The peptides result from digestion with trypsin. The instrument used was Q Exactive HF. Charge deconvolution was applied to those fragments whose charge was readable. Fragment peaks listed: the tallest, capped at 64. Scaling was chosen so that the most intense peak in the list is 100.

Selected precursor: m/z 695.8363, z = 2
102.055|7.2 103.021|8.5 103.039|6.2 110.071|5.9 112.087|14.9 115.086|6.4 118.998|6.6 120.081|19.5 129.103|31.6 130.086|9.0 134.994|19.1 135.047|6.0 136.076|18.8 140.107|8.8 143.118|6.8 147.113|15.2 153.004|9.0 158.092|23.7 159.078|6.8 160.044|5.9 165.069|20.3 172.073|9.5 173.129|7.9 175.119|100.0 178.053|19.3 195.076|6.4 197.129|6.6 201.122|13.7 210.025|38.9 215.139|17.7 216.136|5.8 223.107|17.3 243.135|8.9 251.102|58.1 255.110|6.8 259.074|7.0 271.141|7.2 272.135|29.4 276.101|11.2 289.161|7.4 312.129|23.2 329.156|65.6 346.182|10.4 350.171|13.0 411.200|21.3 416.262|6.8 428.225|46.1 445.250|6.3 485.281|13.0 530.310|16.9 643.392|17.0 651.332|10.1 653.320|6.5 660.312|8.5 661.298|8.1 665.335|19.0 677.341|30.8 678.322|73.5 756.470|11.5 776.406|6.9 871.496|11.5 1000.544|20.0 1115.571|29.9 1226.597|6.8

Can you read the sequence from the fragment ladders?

The 2+ precursor at m/z 695.8363 corresponds to a neutral mass of 1389.658 Da.

y series, C-terminal end first, starting from the mass of water plus a proton (19.018):
y1 175.119: +156.101 = R
y3 416.262: +241.143 = tentatively L/I + Q, order unknown
y4 530.310: +114.048 = N
y5 643.392: +113.082 = L/I
y6 756.470: +113.078 = L/I
y7 871.496: +115.026 = D
y8 1000.544: +129.048 = E
y9 1115.571: +115.027 = D
From: last y ion; to: whole peptide (MH+); difference: 275.09 = tentatively M(+15.99) + Q, order unknown

These singly charged ions give only part of the sequence: [gap 275.09]DEDLLN[gap 241.143]R. L stands for leucine or isoleucine, which have the same mass.

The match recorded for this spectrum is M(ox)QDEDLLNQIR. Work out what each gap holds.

- M(ox)Q: calculated 275.094, observed 275.09
- QI: calculated 241.143, observed 241.143
The whole peptide comes to 1389.656 Da, against 1389.658 measured.

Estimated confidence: near certain
Annotated peaks:
175.119 → y1
1115.571 → y9
158.092 → y1-NH3
1000.544 → y8
643.392 → y5
530.310 → y4
112.087 → R-NH3 immonium
871.496 → y7
756.470 → y6
276.101 → b2
102.055 → E immonium
259.074 → b2-NH3
416.262 → y3
1226.597 → y10-NH3